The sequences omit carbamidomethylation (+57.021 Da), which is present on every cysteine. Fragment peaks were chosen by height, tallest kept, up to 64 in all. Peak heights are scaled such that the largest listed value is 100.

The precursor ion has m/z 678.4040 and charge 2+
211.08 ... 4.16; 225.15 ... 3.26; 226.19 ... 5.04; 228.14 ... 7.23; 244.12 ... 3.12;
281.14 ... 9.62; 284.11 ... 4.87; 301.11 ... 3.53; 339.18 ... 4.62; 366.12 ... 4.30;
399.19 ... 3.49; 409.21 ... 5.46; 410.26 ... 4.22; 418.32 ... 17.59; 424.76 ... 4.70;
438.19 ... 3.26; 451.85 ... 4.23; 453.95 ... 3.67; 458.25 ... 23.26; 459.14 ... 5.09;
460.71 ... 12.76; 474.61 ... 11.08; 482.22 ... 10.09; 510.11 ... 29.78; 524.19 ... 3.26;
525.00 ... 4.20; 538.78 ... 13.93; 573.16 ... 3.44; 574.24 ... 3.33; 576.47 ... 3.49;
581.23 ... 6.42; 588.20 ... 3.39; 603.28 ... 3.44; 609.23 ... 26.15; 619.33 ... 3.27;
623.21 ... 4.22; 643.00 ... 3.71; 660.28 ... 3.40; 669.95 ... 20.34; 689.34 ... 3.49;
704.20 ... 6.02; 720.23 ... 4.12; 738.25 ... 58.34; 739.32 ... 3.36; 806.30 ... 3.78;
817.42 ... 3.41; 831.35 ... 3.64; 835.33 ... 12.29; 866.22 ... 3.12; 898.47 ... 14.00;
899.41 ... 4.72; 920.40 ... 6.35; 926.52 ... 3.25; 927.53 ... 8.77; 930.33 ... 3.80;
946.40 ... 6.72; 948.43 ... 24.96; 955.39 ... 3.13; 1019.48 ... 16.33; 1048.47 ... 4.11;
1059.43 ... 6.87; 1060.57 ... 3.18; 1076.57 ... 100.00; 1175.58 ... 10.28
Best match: RLELGITDGLIR
Confidence: probable
Molecular formula: C59H106N18O18
Intensity explained: 11%
Organism: Bacillus subtilis
Neutral mass: 1354.793 Da
Stretches of unproven order: R1-E3, L4-T7, L10-R12
Peaks accounted for:
399.19  b3
458.25  y4
459.14  y4 isotope
573.16  y5
898.47  b8
899.41  b8 isotope
927.53  a9
955.39  b9

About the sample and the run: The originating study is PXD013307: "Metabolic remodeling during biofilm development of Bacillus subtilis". The sample material stems from Bacillus subtilis subsp. subtilis NCIB 3610 = ATCC 6051 = DSM 10. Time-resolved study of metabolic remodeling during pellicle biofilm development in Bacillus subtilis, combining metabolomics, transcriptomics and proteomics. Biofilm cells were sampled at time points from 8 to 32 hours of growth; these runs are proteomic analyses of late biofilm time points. Recorded for this sample: strain: NCIB 3610; material: pellicle biofilm cells; time: 28 h. Protein cleavage by trypsin. Fragmentation was done with HCD. MS2 resolution: low (0.5 m/z tolerance).